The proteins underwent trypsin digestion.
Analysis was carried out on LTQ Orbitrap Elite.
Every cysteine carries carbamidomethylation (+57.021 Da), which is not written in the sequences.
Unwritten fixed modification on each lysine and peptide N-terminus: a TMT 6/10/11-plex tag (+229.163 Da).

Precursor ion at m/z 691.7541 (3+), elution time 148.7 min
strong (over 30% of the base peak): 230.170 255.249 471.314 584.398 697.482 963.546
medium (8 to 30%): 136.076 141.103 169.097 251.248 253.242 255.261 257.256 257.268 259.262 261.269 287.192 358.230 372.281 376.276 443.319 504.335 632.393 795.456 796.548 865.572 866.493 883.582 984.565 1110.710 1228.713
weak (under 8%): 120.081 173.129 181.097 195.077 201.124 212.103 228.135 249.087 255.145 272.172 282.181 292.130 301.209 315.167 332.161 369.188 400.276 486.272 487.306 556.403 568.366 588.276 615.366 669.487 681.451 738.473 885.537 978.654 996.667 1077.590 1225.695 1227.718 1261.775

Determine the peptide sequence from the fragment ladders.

The neutral mass of the precursor (m/z 691.7541, 3+) is 2072.240 Da.

y ladder, read from the C-terminal end, beginning with water plus a proton (19.018):
y1 376.276: +357.258 = K(+229.16)
y2 504.335: +128.059 = Q
y3 632.393: +128.058 = Q
y4 795.456: +163.063 = Y
y5 866.493: +71.037 = A
y6 963.546: +97.053 = P
y7 1077.590: +114.044 = N
Remaining mass between the last y ion and MH+: 995.66 = a stretch of undetermined residues

b ladder, starting at 1.007 for a proton, read from the N-terminus:
b1 301.209: +300.202 = A with the terminal +229.16
b2 358.230: +57.021 = G
b3 471.314: +113.084 = L/I
b4 584.398: +113.084 = L/I
b5 697.482: +113.084 = L/I
b6 796.548: +99.066 = V
b7 883.582: +87.034 = S
b8 996.667: +113.085 = L/I
b9 1110.710: +114.043 = N

Answer: the peptide is AGIILVSLNPAYQQK, with calculated mass 2072.240 Da. These steps cannot tell L from I.

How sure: 99%
What each peak is:
  376.276 y1
  504.335 y2
  632.393 y3
  795.456 y4
  866.493 y5
  963.546 y6
  1077.590 y7
  301.209 b1
  358.230 b2
  471.314 b3
  584.398 b4
  697.482 b5
  796.548 b6
  883.582 b7
  996.667 b8
  1110.710 b9
  487.306 y2-NH3
  615.366 y3-NH3
  865.572 b7-H2O
  978.654 b8-H2O
  1261.775 b11-NH3
  443.319 a3
  556.403 a4
  669.487 a5
  141.103 internal PA-CO
  169.097 internal PA
  173.129 internal SL-CO
  201.124 internal SL
  212.103 internal NP
  228.135 internal LN
  292.130 internal YQ
  315.167 internal SLN
  332.161 internal PAY
  588.276 internal PAYQQ
  136.076 imm. Y
  230.170 intact tag
Likely interfering peptide: GLPALGFLNPR, charge 2, m/z 692.42; its peaks: y2 272.172, b2 400.276, b4 568.366, b5 681.451, b6 738.473, b7 885.537, y9 984.565